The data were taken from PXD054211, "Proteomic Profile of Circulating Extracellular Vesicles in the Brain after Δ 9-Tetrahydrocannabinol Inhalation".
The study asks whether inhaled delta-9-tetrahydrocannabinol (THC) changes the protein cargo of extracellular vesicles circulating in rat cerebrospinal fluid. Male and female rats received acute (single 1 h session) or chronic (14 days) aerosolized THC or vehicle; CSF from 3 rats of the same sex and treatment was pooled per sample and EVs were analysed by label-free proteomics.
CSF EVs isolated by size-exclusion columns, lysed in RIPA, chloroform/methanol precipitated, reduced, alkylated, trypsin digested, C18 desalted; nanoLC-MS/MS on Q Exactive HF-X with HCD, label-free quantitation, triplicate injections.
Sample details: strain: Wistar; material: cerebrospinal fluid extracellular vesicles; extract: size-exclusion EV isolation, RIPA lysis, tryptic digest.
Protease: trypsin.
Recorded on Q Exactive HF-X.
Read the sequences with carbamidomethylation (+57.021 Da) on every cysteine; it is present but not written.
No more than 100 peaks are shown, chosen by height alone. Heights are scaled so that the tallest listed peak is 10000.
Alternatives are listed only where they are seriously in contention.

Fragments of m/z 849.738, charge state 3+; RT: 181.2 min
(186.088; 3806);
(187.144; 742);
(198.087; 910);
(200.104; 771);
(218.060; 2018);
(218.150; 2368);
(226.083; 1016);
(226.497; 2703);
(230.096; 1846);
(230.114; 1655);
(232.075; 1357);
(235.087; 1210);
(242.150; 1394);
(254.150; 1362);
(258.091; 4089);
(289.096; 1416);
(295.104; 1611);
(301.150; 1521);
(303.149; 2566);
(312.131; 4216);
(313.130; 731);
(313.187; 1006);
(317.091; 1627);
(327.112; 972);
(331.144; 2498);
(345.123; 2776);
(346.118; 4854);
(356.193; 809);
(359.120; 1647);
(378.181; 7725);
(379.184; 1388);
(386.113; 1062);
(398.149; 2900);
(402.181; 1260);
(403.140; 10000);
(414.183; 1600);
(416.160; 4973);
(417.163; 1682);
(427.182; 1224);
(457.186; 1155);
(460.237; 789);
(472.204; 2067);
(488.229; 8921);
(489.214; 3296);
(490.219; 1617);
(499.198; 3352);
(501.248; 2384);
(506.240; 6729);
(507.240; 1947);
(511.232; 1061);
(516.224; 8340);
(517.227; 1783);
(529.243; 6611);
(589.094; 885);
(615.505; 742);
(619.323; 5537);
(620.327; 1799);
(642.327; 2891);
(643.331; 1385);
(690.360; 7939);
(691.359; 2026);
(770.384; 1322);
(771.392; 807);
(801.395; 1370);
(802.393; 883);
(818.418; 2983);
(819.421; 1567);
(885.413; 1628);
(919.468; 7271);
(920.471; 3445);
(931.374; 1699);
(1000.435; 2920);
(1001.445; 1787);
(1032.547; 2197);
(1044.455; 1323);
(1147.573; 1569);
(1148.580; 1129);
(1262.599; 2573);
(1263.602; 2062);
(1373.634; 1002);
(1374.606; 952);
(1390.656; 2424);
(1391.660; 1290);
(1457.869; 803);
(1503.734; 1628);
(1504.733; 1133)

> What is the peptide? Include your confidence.
#1 NACGIPCSALLQDDITQAIQCAK (99%)

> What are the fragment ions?
186.088 = b2, 200.104 = int. QA, 218.060 = int. CG, 218.150 = y2, 230.096 = int. PC-28, 230.114 = int. TQ, 232.075 = int. AC, 242.150 = int. LQ, 258.091 = int. PC, 289.096 = int. QC, 301.150 = int. TQA, 313.187 = int. QAI, 327.112 = int. PCS-18, 331.144 = int. CGI, 345.123 = int. PCS, 346.118 = b3, 359.120 = int. QDD, 378.181 = y3, 379.184 = y3 isotope, 386.113 = b4-17, 402.181 = int. IQC, 403.140 = b4, 416.160 = int. PCSA, 417.163 = int. PCSA isotope, 460.237 = y8^2, 472.204 = int. LQDD, 488.229 = y4-18, 489.214 = y4-17, 490.219 = y4-17 isotope, 499.198 = b5-17, 506.240 = y4, 507.240 = y4 isotope, 516.224 = b5, 517.227 = b5 isotope, 529.243 = int. PCSAL, 619.323 = y5, 620.327 = y5 isotope, 642.327 = int. PCSALL, 643.331 = int. PCSALL isotope, 690.360 = y6, 691.359 = y6 isotope, 801.395 = y7-17, 802.393 = y7-17 isotope, 818.418 = y7, 819.421 = y7 isotope, 919.468 = y8, 920.471 = y8 isotope, 931.374 = b9, 1032.547 = y9, 1044.455 = b10, 1147.573 = y10, 1148.580 = y10 isotope, 1262.599 = y11, 1263.602 = y11 isotope, 1373.634 = y12-17, 1390.656 = y12, 1391.660 = y12 isotope, 1503.734 = y13, 1504.733 = y13 isotope